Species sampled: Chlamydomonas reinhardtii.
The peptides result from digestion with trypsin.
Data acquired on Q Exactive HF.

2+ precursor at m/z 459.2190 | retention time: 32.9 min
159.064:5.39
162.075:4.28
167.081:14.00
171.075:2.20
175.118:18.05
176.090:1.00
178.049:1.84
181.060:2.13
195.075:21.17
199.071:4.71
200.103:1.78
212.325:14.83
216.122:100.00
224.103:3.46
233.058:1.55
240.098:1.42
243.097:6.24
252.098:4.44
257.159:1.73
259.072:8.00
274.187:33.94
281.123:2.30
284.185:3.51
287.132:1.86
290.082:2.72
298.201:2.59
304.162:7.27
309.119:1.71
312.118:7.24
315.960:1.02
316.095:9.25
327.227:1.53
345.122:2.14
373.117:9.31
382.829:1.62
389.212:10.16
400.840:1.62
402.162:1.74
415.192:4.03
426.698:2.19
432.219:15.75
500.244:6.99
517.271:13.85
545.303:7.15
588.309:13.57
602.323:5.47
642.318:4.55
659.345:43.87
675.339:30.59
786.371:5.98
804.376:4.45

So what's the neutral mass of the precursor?
The m/z less the proton mass (1.00728), all multiplied by 2, is 916.423 Da.

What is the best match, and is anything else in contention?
{"[Acetyl]-AESAQDVR": 0.99}

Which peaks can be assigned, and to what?
- 175.118: y1
- 274.187: y2
- 389.212: y3
- 517.271: y4
- 588.309: y5
- 675.339: y6
- 804.376: y7
- 243.097: b2
- 257.159: y2-NH3
- 500.244: y4-NH3
- 786.371: y7-H2O
- 312.118: b3-H2O
- 287.132: int(SAQ)
- 402.162: int(SAQD)

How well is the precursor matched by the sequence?
The error is -1.7 ppm relative to the theoretical m/z of 459.2198.